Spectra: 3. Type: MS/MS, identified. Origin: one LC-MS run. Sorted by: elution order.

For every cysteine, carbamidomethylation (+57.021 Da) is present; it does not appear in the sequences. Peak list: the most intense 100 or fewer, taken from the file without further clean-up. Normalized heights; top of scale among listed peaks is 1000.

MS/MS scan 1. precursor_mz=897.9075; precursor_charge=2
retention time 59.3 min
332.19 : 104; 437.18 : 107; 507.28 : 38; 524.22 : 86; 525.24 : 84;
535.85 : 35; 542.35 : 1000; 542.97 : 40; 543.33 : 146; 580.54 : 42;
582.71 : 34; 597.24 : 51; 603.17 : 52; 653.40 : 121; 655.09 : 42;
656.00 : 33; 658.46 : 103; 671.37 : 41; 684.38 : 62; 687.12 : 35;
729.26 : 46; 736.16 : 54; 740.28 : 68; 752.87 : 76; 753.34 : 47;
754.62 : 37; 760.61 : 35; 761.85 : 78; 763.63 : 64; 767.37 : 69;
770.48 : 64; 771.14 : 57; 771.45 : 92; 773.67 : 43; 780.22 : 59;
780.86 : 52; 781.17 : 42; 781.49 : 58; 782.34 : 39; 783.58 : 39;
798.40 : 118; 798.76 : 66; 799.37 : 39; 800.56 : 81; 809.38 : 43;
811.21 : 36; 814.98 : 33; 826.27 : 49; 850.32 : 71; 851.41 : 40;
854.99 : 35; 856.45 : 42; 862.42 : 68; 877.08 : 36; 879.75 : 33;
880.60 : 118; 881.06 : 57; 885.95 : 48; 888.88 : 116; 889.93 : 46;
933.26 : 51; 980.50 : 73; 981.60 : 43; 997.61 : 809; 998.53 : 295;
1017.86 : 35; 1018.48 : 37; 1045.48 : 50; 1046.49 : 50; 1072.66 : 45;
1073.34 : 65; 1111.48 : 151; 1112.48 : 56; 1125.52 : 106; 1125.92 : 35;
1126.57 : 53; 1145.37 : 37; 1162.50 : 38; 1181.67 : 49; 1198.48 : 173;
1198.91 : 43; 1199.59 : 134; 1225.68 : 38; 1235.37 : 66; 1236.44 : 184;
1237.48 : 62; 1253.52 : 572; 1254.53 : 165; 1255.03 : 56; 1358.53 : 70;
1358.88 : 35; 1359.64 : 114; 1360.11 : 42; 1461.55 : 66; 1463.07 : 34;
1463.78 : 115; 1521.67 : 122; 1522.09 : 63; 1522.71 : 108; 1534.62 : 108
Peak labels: [(332.19, "y3 +ANK"), (542.35, "y5 +PL"), (771.45, "y7 +TQ"), (997.61, "y9 +PE"), (1111.48, "y10 +N"), (1198.48, "y11 +S"), (1358.53, "y12 +C"), (1521.67, "y13 +Y"), (437.18, "b3 +CLY"), (597.24, "b4 +C"), (684.38, "b5 +S"), (798.40, "b6 +N"), (1125.52, "b9 +PET"), (1253.52, "b10 +Q"), (1463.78, "b12 +PL"), (1534.62, "b13 +A"), (524.22, "y5-H2O"), (653.40, "y6-NH3"), (980.50, "y9-NH3"), (1181.67, "y11-NH3"), (780.22, "b6-H2O"), (1236.44, "b10-NH3"), (888.88, "precursor-H2O^2"), (981.60, "y9-NH3 iso1"), (998.53, "y9 iso1"), (1112.48, "y10 iso1"), (1237.48, "b10-NH3 iso1"), (1254.53, "b10 iso1")]
Top candidate: CLYCSNPETQPLANK
Confidence: 99%

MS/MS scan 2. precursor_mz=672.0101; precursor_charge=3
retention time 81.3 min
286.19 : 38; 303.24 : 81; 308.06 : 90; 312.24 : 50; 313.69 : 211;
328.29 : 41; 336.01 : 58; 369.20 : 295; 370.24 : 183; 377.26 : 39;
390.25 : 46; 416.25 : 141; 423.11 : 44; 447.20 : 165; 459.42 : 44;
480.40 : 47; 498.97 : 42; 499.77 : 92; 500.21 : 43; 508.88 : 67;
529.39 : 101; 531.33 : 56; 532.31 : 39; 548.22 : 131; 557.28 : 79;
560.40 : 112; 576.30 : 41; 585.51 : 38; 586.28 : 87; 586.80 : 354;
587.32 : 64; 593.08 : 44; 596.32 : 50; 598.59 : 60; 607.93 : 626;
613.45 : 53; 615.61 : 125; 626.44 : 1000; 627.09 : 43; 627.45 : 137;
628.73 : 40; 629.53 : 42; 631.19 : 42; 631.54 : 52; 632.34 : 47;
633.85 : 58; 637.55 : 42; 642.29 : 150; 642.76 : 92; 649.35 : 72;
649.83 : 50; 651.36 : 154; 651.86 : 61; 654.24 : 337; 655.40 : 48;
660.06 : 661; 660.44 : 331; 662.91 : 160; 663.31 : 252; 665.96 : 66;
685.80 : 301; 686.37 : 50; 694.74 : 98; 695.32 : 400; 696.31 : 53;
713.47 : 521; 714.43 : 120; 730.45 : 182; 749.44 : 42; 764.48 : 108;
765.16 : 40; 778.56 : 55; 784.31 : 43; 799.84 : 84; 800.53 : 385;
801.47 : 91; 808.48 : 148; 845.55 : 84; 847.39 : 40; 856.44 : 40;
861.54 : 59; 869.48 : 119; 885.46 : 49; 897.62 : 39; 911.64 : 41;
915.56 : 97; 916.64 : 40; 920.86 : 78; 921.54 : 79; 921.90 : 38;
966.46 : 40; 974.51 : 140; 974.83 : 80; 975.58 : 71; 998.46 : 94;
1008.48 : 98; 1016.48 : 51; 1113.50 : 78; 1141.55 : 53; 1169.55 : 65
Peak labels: [(303.24, "y2 +QR"), (416.25, "y3 +L"), (529.39, "y4 +L"), (626.44, "y5 +P"), (313.69, "y5^2"), (713.47, "y6 +S"), (800.53, "y7 +S"), (1016.48, "y9 +DT"), (508.88, "y9^2"), (869.48, "b8"), (998.46, "b9 +E"), (1113.50, "b10 +D"), (607.93, "b11^2 +T"), (651.36, "b12^2 +S"), (695.32, "b13^2 +S"), (799.84, "b15^2 +PL"), (642.29, "b12-H2O^2"), (685.80, "b13-H2O^2"), (499.77, "b9^2 or y9-H2O^2"), (714.43, "y6 iso1"), (801.47, "y7 iso1")]
Top candidate: SVFHPSTLEDTSSPLLQR
Confidence: 99%

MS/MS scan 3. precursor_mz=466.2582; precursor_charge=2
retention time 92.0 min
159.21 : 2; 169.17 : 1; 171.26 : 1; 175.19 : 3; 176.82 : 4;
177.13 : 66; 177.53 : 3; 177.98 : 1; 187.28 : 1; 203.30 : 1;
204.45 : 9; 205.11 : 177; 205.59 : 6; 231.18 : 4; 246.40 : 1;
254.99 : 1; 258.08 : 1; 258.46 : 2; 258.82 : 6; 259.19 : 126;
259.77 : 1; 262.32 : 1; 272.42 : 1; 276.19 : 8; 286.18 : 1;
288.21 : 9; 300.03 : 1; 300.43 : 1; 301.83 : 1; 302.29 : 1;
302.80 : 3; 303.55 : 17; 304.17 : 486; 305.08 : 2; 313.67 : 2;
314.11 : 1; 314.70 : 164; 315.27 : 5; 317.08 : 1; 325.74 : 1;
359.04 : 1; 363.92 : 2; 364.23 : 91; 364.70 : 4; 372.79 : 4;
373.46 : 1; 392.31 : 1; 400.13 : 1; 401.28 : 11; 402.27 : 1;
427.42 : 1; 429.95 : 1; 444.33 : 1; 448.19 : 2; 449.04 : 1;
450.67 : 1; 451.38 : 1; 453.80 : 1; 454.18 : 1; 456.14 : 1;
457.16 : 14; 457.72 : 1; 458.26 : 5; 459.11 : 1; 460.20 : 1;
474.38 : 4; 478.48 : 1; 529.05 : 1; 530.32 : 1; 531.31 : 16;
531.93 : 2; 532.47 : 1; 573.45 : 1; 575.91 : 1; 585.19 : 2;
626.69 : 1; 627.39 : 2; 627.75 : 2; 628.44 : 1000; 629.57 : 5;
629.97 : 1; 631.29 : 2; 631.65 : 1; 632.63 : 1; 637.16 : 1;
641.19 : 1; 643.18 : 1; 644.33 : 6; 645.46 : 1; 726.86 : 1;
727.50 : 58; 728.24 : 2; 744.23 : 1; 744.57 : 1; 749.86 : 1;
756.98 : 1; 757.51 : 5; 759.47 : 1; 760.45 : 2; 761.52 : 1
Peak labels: [(628.44, "y5"), (314.70, "y5^2"), (727.50, "y6 +V"), (364.23, "y6^2"), (205.11, "b2 +GF"), (304.17, "b3 +V"), (177.13, "a2"), (629.57, "y5 iso1")]
Top candidate: GFVPGWLR
Confidence: 90%

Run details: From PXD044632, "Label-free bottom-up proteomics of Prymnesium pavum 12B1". The sample analysed here came from Prymnesium parvum. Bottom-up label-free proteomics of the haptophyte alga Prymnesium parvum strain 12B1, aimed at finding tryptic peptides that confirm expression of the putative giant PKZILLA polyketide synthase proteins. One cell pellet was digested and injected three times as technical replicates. Lyophilized cells lysed in urea/SDS buffer, sonicated, reduced (DTT), alkylated (IAA), trypsin digested; nanoLC C18 (150 mm) 183-min gradient, Orbitrap Fusion positive mode, data-dependent HCD with ion-trap MS2. Digestion protease: trypsin. Measured on Orbitrap Fusion (CID). Fragment tolerance: 0.5 m/z.